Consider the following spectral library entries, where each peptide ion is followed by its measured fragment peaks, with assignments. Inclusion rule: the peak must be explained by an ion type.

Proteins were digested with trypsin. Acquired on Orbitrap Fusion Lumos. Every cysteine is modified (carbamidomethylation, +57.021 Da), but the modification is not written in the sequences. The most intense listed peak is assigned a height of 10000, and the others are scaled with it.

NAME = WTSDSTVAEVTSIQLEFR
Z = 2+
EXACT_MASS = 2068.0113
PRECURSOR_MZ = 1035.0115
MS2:
    120.080 1174 (immonium F)
    159.092 1812 (immonium W)
    175.118 940 (y1+)
    254.150 2605 (internal TVA-H2O)
    272.162 931 (internal TVA)
    300.158 1056 (internal VAE)
    322.187 1230 (y2+)
    892.495 1472 (y7+)
    993.544 3979 (y8+)
    1092.600 3376 (y9+)
    1221.648 2280 (y10+)
    1292.683 10000 (y11+)
    1391.740 2065 (y12+)
    1492.808 924 (y13+)
Est. probability: 99%

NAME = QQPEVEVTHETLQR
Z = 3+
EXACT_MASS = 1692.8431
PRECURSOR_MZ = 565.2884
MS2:
    101.071 414 (a1+)
    102.055 132 (immonium E)
    110.071 638 (immonium H)
    175.119 535 (y1+)
    183.112 138 (internal VT-H2O)
    199.107 851 (internal PE-CO)
    201.123 355 (internal VT)
    227.102 2139 (internal PE)
    229.117 359 (internal EV)
    239.114 1453 (b2-H2O+)
    240.097 1320 (b2-NH3+)
    257.124 847 (b2+)
    286.149 129 (y2-NH3+)
    303.177 205 (y2+)
    326.171 1075 (internal PEV)
    358.159 157 (internal EVE)
    416.260 270 (y3+)
    455.213 1191 (internal PEVE)
    465.207 132 (b4-H2O+)
    517.309 1478 (y4+)
    554.281 469 (internal PEVEV)
    580.271 101 (b10-H2O++)
    628.342 115 (y5-H2O+)
    646.350 2318 (y5+)
    655.327 238 (internal PEVEVT)
    693.320 815 (b6-H2O+)
    783.409 3833 (y6+)
    792.390 649 (b7-H2O+)
    866.446 241 (y7-H2O+)
    884.457 4077 (y7+)
    893.432 302 (b8-H2O+)
    965.518 106 (y8-H2O+)
    983.526 2252 (y8+)
    1030.495 140 (b9-H2O+)
    1094.558 988 (y9-H2O+)
    1112.568 2698 (y9+)
    1193.618 217 (y10-H2O+)
    1211.636 3801 (y10+)
    1322.667 997 (y11-H2O+)
    1340.679 1564 (y11+)
    1419.719 1082 (y12-H2O+)
    1437.731 10000 (y12+)
    1548.759 311 (y13-NH3+)
Est. probability: 99%

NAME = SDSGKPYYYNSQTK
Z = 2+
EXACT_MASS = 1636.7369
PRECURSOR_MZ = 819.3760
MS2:
    101.071 160 (immonium Q)
    129.102 10000 (y1-H2O+)
    130.086 271 (y1-NH3+)
    136.076 479 (immonium Y)
    145.060 143 (internal SG)
    147.113 441 (y1+)
    175.071 450 (a2+)
    186.123 3672 (internal GK)
    202.082 129 (internal NS)
    203.066 1270 (b2+)
    216.097 169 (internal SQ)
    230.149 213 (y2-H2O+)
    233.128 586 (internal PY-CO)
    248.160 1138 (y2+)
    255.145 412 (internal SGK-H2O)
    261.123 1143 (internal PY)
    272.087 444 (b3-H2O+)
    273.155 1277 (internal SGK)
    278.112 237 (internal YN)
    290.098 336 (b3+)
    299.138 284 (internal YY-CO)
    327.134 285 (internal YY)
    329.109 672 (b4-H2O+)
    330.143 220 (internal NSQ)
    347.119 280 (b4+)
    358.207 223 (y3-H2O+)
    359.192 389 (y3-NH3+)
    365.144 135 (internal YNS)
    376.220 280 (y3+)
    388.181 132 (internal DSGK)
    424.186 1416 (internal PYY)
    441.176 163 (internal YYN)
    445.237 223 (y4-H2O+)
    457.202 358 (b5-H2O+)
    463.250 1268 (y4+)
    475.212 383 (b5+)
    493.204 191 (internal YNSQ)
    528.212 110 (internal YYNS)
    572.269 240 (b6+)
    577.294 1254 (y5+)
    587.249 580 (internal PYYY)
    646.311 153 (y10++)
    701.289 554 (internal PYYYN)
    722.342 120 (y6-H2O+)
    723.332 224 (y6-NH3+)
    735.332 229 (b7+)
    740.357 1665 (y6+)
    788.325 405 (internal PYYYNS)
    810.368 103 (precursor-H2O++)
    885.401 145 (y7-H2O+)
    886.387 169 (y7-NH3+)
    898.385 511 (b8+)
    903.419 1638 (y7+)
    1061.460 347 (b9+)
    1066.479 984 (y8+)
    1145.530 510 (y9-H2O+)
    1146.512 803 (y9-NH3+)
    1163.533 8506 (y9+)
    1435.687 421 (y12+)
Est. probability: 99%

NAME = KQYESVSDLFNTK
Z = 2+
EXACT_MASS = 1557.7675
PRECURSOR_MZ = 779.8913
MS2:
    101.071 876 (immonium Q)
    101.107 859 (a1+)
    102.055 322 (immonium E)
    120.081 1544 (immonium F)
    129.102 10000 (y1-H2O+)
    130.086 1035 (y1-NH3+)
    136.075 995 (immonium Y)
    147.112 1869 (y1+)
    216.098 343 (internal NT)
    230.150 618 (y2-H2O+)
    239.150 3201 (b2-H2O+)
    240.133 3032 (b2-NH3+)
    248.160 2898 (y2+)
    257.161 1862 (b2+)
    262.120 642 (internal FN)
    264.134 606 (internal QY-CO)
    292.129 817 (internal QY)
    293.114 419 (internal YE)
    298.140 318 (internal ESV-H2O)
    316.148 667 (internal ESV)
    344.191 442 (y3-H2O+)
    345.177 1609 (y3-NH3+)
    362.203 3694 (y3+)
    380.145 536 (internal YES)
    402.217 662 (b3-H2O+)
    403.201 473 (b3-NH3+)
    420.223 1143 (b3+)
    421.172 475 (internal QYE)
    492.247 740 (y4-NH3+)
    509.271 3809 (y4+)
    549.267 515 (b4+)
    622.357 3403 (y5+)
    636.297 410 (b5+)
    735.368 688 (b6+)
    737.382 1023 (y6+)
    770.890 377 (precursor-H2O++)
    824.413 4202 (y7+)
    920.401 540 (b8-NH3+)
    923.480 1685 (y8+)
    937.420 2607 (b8+)
    992.509 394 (y9-H2O+)
    1010.513 4026 (y9+)
    1050.501 1943 (b9+)
    1139.553 2184 (y10+)
    1197.569 749 (b10+)
    1302.617 7788 (y11+)
    1412.681 2020 (b12+)
    1413.658 1576 (y12-NH3+)
    1430.684 1199 (y12+)
    1558.773 8276 (precursor+)
Est. probability: 99%

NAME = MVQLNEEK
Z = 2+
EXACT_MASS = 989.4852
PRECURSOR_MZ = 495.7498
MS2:
    101.071 861 (immonium Q)
    104.053 2393 (immonium M)
    129.102 678 (y1-H2O+)
    130.086 261 (y1-NH3+)
    147.113 638 (y1+)
    203.121 10000 (a2+)
    214.154 183 (internal QL-CO)
    228.134 765 (internal VQ)
    231.116 1448 (b2+)
    242.149 255 (internal QL)
    244.092 649 (internal NE)
    258.144 730 (y2-H2O+)
    276.155 1061 (y2+)
    339.166 693 (internal LNE-H2O)
    356.191 126 (internal QLN)
    357.175 292 (internal LNE)
    359.174 703 (b3+)
    373.133 530 (internal NEE)
    387.188 792 (y3-H2O+)
    405.196 527 (y3+)
    430.231 123 (y7++)
    486.219 229 (internal LNEE)
    502.214 427 (y4-NH3+)
    519.240 2239 (y4+)
    615.296 136 (y5-NH3+)
    632.324 3201 (y5+)
    742.372 2524 (y6-H2O+)
    743.357 4646 (y6-NH3+)
    760.382 4993 (y6+)
    859.449 2258 (y7+)
Est. probability: 99%

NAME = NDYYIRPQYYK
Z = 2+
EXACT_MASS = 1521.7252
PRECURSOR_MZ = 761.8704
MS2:
    112.086 190 (immonium R-NH3)
    129.102 2020 (y1-H2O+)
    130.086 2092 (y1-NH3+)
    136.076 10000 (immonium Y)
    147.113 3125 (y1+)
    202.082 2004 (a2+)
    212.067 403 (b2-H2O+)
    213.050 286 (b2-NH3+)
    226.118 1080 (internal PQ)
    230.077 5127 (b2+)
    251.102 488 (internal DY-CO)
    270.192 179 (internal IR)
    279.097 292 (internal DY)
    292.164 331 (y2-H2O+)
    299.139 1181 (internal YY-CO)
    310.176 2722 (y2+)
    327.133 386 (internal YY)
    365.147 322 (a3+)
    375.131 255 (b3-H2O+)
    376.115 368 (b3-NH3+)
    389.181 894 (internal PQY)
    393.140 5029 (b3+)
    433.255 457 (internal YIR)
    473.239 1111 (y3+)
    495.306 191 (internal IRPQ)
    528.210 215 (a4+)
    556.202 706 (b4+)
    596.318 562 (internal YYIR)
    698.349 2206 (y5+)
    797.395 310 (a6+)
    808.369 423 (b6-NH3+)
    825.390 1780 (b6+)
    837.432 1840 (y6-NH3+)
    854.451 3213 (y6+)
    950.510 778 (y7-NH3+)
    967.535 4368 (y7+)
    1022.501 1017 (a8+)
    1050.498 2245 (b8+)
    1113.573 1083 (y8-NH3+)
    1130.597 6162 (y8+)
    1185.568 4189 (a9+)
    1196.545 515 (b9-NH3+)
    1213.567 2161 (b9+)
    1293.661 5864 (y9+)
    1348.628 2410 (a10+)
    1376.617 346 (b10+)
    1377.632 467 (b10+ isotope)
    1408.687 656 (y10+)
Est. probability: 99%